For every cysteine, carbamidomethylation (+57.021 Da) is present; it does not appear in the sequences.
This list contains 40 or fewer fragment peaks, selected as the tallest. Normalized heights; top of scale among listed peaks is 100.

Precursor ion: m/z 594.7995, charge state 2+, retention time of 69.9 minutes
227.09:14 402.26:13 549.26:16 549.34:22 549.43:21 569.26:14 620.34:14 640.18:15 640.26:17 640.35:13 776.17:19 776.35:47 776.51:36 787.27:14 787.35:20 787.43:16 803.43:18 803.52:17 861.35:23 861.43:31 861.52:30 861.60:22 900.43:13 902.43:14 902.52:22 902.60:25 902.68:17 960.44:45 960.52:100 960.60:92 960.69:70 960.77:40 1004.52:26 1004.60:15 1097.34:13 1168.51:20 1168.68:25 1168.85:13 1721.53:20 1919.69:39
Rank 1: [-17.0265]-QDINDAFIAAK
Confidence in the match: 0.90
Mods: cyclisation to pyroglutamate on the N-terminus | Cleavages seen: 5 of 10 | Protein: NADP-dependent glyceraldehyde-3-phosphate dehydrogenase (gapN, A0AAE2EJ73) | Protein positions: 39-49 | Measured neutral mass: 1187.584 Da
Fragment annotation: y5+ at 549.34, b7+ at 787.35, b6+ at 640.26, y6+ at 620.34, b2+ at 227.09, b5+ at 569.26, b8+ at 900.43, y4+ at 402.26

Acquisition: Organisms in this study: Mycoplasmoides genitalium G37 and Mycoplasma mycoides subsp. capri str. GM12. Conditions of this sample: strain: JCVI-Syn3A; material: membrane-enriched cell fraction; genotype: synthetic minimal genome; medium: SP4 medium with 3 mg/mL maltose; time: stationary phase; extract: trypsin/Lys-C digest, C18 cleanup. Protease for the digest: trypsin. For these measurements the instrument was LTQ Orbitrap Velos Pro. MS2 resolution: low (0.5 m/z tolerance).